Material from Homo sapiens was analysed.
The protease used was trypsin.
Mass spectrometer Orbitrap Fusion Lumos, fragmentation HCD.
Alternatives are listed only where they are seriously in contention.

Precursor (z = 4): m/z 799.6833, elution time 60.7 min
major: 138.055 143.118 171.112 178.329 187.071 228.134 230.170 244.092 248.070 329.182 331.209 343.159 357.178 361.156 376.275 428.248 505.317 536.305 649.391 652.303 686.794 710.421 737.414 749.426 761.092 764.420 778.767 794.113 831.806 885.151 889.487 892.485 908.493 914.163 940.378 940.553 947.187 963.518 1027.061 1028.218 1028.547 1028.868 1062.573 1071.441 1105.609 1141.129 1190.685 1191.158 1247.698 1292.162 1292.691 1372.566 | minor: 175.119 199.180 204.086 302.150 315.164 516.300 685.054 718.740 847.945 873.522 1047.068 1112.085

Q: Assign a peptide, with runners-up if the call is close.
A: LGGEVSC(+57.02)LVAGTK(+229.16)C(+57.02)DK(+229.16)VAQDLC(+57.02)K(+229.16)
Conf.: very high
Could also be: n/a

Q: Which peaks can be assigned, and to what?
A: a2 = 143.118 | b2 = 171.112 | int. GE = 187.071 | b3 = 228.134 | intact tag = 230.170 | int. QD = 244.092 | int. SC(+57.02) = 248.070 | a4 = 329.182 | int. GGEV = 343.159 | b4 = 357.178 | int. SC(+57.02)L = 361.156 | y1 = 376.275 | y2 = 536.305 | y3 = 649.391 | y8++ = 710.421 | y13+++ = 737.414 | y14+++ = 761.092 | y4 = 764.420 | y15+++ = 794.113 | y16+++ = 831.806 | y10++ = 847.945 | y17+++ = 885.151 | y5 = 892.485 | y18+++ = 914.163 | y19+++ = 947.187 | y6 = 963.518 | y22+++ = 1028.218 | y22+++ M+1 = 1028.547 | y7 = 1062.573 | y13++ = 1105.609 | y14++ = 1141.129 | y15++ = 1190.685

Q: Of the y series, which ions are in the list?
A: y1, y2, y3, y4, y5, y6, y7, y8, y10, y13, y14, y15, y16, y17, y18, y19 and y22.

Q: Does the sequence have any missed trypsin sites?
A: The sequence shows 2: after K13 and K16.

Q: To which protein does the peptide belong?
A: Electron transfer flavoprotein subunit alpha, mitochondrial (ETFA, P13804), residues 47 to 69.

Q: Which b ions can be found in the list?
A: b2, b3 and b4.